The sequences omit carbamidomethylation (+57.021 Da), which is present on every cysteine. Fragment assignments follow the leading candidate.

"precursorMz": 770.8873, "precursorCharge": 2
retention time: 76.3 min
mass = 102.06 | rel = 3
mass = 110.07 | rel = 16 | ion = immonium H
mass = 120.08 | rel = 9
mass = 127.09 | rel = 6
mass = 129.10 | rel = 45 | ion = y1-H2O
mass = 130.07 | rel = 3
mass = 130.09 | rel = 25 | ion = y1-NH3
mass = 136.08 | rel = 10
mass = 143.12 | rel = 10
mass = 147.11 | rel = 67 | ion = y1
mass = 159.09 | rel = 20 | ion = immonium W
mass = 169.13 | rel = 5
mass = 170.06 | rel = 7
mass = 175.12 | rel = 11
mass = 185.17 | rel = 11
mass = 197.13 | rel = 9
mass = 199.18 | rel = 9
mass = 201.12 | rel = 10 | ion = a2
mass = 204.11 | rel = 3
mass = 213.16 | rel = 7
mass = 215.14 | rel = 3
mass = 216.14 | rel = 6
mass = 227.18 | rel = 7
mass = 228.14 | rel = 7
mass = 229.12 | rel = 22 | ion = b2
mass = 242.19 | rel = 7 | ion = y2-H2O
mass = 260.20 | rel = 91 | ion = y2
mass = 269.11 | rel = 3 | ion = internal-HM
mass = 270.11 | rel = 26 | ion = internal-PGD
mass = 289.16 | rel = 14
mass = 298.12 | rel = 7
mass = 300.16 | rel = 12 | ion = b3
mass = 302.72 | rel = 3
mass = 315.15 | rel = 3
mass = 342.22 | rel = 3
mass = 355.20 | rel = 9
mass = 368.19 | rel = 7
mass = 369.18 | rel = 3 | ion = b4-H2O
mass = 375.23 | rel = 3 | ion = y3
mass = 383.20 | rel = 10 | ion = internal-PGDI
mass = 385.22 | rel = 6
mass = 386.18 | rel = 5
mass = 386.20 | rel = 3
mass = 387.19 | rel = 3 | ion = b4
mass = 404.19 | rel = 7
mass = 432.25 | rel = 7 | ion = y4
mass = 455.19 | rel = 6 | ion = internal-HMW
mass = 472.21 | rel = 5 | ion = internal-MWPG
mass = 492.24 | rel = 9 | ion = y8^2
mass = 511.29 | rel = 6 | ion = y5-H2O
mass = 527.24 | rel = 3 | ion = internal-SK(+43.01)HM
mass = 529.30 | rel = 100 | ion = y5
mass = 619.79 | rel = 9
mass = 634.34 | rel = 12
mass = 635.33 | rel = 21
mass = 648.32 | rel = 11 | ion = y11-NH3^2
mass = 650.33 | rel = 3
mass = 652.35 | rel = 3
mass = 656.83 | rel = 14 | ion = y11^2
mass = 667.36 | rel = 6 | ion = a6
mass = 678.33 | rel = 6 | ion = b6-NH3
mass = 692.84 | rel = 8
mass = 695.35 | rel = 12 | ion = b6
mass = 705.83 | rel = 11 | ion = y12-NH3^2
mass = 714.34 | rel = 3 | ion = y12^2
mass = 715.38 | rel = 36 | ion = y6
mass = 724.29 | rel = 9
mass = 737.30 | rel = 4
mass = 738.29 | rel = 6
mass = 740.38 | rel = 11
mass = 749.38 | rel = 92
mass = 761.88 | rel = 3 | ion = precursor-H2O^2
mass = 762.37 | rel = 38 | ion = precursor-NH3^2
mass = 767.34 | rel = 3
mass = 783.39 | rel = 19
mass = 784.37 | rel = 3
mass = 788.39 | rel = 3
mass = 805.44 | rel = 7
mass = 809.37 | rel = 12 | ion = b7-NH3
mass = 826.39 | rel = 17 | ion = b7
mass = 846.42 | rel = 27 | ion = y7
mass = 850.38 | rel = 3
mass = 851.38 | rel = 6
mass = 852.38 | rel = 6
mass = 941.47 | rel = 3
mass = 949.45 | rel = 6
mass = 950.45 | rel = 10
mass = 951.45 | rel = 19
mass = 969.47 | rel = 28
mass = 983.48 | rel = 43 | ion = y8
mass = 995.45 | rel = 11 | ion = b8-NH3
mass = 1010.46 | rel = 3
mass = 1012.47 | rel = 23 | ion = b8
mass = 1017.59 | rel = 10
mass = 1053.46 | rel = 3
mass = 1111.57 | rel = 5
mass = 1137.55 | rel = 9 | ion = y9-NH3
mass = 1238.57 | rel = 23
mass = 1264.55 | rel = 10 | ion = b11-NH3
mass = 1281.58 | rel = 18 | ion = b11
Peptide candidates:
1. LDASK(+43.01)HMWPGDIK, 90%
Theoretical neutral mass: 1539.7504 Da
Precursor error: +6.3 ppm
Neutral mass: 1539.760 Da

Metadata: Sample organism: Homo sapiens. Sample conditions: material: saliva; clinical group: healthy. Enzyme used for proteolysis: trypsin. The technique used to fragment the peptides was HCD.